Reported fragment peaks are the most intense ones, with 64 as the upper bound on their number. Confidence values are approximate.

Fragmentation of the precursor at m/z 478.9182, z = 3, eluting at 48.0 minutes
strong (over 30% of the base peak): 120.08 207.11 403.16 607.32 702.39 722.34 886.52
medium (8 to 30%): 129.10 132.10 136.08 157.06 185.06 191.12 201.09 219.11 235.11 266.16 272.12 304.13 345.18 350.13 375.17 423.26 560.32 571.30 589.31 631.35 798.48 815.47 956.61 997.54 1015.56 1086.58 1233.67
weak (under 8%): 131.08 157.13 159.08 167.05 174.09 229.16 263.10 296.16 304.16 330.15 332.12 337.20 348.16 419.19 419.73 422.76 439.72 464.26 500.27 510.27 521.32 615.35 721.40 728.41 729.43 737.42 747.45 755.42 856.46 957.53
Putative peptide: SNFAEALAAHKYL - high
Modified residues: none; Calculated monoisotopic mass: 1433.7303 Da; Explained intensity: 39%; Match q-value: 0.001; Observed mass: 1433.733 Da
Marked peaks:
403.16 → b4-NH3
702.39 → y6
886.52 → y8
815.47 → y7
1086.58 → y10
1015.56 → y9
997.54 → y9-H2O
560.32 → y4
631.35 → y5
132.10 → y1
1233.67 → y11
185.06 → b2-NH3
423.26 → y3
272.12 → AEA internal
136.08 → Imm-Y
332.12 → b3-NH3
174.09 → a2
337.20 → AHK internal
348.16 → FAE internal
419.19 → FAEA internal
330.15 → FAE-H2O internal

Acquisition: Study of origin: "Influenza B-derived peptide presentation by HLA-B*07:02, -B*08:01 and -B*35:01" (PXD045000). This sample is of Homo sapiens origin. Conditions of this sample: strain: C1R.B*07:02; material: B-lymphoblastoid cells; genotype: transfected with HLA-B*07:02; treatment: uninfected; extract: HLA class I peptides immunopurified with W6/32 antibody; fraction: pool 6. Which protease was used? None; the peptides were measured undigested. Source instrument: Q Exactive.